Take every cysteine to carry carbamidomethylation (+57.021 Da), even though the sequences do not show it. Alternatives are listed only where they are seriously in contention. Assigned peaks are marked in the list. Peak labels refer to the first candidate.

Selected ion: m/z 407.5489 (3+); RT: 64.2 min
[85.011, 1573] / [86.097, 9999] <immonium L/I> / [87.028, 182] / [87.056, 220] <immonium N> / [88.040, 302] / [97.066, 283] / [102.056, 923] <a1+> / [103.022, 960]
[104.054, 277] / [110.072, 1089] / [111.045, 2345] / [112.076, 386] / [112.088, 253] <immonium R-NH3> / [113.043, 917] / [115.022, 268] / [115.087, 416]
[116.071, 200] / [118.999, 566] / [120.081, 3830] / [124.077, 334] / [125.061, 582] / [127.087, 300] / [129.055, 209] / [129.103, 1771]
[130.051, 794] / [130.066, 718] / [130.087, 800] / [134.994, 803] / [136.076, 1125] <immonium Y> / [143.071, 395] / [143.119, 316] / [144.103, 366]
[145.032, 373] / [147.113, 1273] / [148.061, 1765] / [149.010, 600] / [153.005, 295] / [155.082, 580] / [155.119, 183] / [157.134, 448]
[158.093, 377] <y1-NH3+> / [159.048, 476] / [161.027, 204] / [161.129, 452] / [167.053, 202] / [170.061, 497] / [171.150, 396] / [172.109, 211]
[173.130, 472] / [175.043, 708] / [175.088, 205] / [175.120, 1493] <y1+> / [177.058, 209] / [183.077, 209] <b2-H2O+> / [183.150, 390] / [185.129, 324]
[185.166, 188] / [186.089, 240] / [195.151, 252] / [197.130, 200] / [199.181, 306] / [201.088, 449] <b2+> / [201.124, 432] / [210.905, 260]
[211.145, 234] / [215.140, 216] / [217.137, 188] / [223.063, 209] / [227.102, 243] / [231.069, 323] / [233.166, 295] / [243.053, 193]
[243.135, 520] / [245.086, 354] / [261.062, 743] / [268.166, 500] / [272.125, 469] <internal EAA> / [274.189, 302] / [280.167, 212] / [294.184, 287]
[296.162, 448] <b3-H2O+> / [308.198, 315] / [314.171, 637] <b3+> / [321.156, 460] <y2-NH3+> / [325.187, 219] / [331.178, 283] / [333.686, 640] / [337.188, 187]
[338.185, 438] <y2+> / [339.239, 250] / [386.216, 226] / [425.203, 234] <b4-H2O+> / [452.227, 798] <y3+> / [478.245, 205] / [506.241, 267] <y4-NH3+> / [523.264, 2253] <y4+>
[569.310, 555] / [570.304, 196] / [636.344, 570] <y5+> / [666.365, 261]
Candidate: EALEAAIANYR 0.99
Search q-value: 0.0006
Protein match: Nitrogen fixation protein NifU (nifU, Q1Q2D7)
Taxon: Kuenenia stuttgartiensis
Observed mass: 1219.625 Da

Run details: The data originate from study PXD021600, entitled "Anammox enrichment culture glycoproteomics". The study's record names Candidatus Kuenenia stuttgartensis and Candidatus Brocadia sapporoensis. Experimental condition: material: enrichment culture biomass. The digesting enzyme was trypsin. Acquired on Q Exactive with HCD.